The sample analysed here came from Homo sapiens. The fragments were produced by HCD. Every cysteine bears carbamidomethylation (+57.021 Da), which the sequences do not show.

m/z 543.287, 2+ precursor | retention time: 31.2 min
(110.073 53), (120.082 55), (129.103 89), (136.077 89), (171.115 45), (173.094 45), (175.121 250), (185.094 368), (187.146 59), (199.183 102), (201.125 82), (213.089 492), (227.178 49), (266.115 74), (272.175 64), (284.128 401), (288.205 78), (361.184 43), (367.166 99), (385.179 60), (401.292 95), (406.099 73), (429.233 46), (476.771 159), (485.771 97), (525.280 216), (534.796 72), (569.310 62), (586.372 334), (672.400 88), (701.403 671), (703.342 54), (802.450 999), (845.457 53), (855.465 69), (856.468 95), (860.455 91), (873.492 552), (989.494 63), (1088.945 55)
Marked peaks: 175.121 [y1], 288.205 [y2], 401.292 [y3], 586.372 [y5], 701.403 [y6], 802.450 [y7], 873.492 [y8], 485.771 [y9(2+)], 213.089 [b2], 284.128 [b3], 385.179 [b4], 855.465 [y8-H2O], 856.468 [y8-NH3], 476.771 [y9-H2O(2+)], 266.115 [b3-H2O], 367.166 [b4-H2O], 185.094 [a2], 173.094 [int AT], 199.183 [int LL-CO], 227.178 [int LL]
Potential peptides:
#1 DPATDNALLR - firm
Mods: none
Calculated mass: 1084.5513 Da
Share of listed intensity explained: 78%
Bonds covered: 8 of 9
Species: Homo sapiens
Neutral mass: 1084.559 Da